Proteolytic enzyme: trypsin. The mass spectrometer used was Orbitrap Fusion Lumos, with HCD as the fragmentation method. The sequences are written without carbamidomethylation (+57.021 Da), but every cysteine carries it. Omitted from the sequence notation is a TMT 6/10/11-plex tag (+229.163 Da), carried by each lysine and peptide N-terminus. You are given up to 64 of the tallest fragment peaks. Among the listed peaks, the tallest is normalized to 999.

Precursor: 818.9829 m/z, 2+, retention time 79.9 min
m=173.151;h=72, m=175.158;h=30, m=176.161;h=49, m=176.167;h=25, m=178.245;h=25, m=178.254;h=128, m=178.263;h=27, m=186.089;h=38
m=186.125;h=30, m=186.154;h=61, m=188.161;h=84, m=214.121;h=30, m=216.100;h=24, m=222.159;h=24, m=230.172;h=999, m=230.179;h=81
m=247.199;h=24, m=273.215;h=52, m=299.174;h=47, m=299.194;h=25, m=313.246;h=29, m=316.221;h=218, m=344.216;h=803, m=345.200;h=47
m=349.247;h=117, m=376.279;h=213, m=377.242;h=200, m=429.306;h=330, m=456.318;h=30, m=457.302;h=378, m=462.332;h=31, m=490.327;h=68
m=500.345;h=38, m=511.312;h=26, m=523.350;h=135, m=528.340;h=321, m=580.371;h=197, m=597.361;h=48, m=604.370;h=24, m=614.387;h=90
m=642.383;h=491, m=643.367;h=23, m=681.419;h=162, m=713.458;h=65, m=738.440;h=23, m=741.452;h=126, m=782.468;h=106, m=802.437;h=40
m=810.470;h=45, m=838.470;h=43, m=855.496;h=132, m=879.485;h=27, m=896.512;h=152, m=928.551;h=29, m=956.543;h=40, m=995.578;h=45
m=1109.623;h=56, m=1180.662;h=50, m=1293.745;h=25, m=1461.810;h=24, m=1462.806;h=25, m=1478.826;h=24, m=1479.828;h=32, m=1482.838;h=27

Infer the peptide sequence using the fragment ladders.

The neutral mass of the precursor (m/z 818.9829, 2+) is 1635.951 Da.

y ions in order from the C-terminus, measured from water plus a proton (19.018):
y1 376.279: +357.261 = K(+229.16)
y2 523.350: +147.071 = F
y3 580.371: +57.021 = G
y4 681.419: +101.048 = T
y5 782.468: +101.049 = T
y6 896.512: +114.044 = N
y7 995.578: +99.066 = V
y8 1109.623: +114.045 = N
y9 1180.662: +71.039 = A
y10 1293.745: +113.083 = L/I
Remaining mass between the last y ion and MH+: 343.21 = N with the terminal +229.16

b series from the N-terminal end, starting value H+ (1.007):
b1 344.216: +343.209 = N with the terminal +229.16
b2 457.302: +113.086 = L/I
b3 528.340: +71.038 = A
b4 642.383: +114.043 = N
b5 741.452: +99.069 = V
b6 855.496: +114.044 = N
b7 956.543: +101.047 = T

NIANVNTTGFK matches; calculated mass 1635.935 Da. These steps cannot tell L from I.

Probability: 0.99
Fragment annotation: 186.089 is internal AN | 186.125 is internal NV-CO | 214.121 is internal NV | 216.100 is internal NT | 230.172 is cleaved tag | 299.174 is internal IAN | 316.221 is a_1 | 344.216 is b_1 | 376.279 is y_1 | 429.306 is a_2 | 457.302 is b_2 | 500.345 is a_3 | 511.312 is b_3-NH3 | 523.350 is y_2 | 528.340 is b_3 | 580.371 is y_3 | 614.387 is a_4 | 642.383 is b_4 | 681.419 is y_4 | 713.458 is a_5 | 741.452 is b_5 | 782.468 is y_5 | 810.470 is p-NH3++ | 838.470 is b_6-NH3 | 855.496 is b_6 | 879.485 is y_6-NH3 | 896.512 is y_6 | 928.551 is a_7 | 956.543 is b_7 | 995.578 is y_7 | 1109.623 is y_8 | 1180.662 is y_9 | 1293.745 is y_10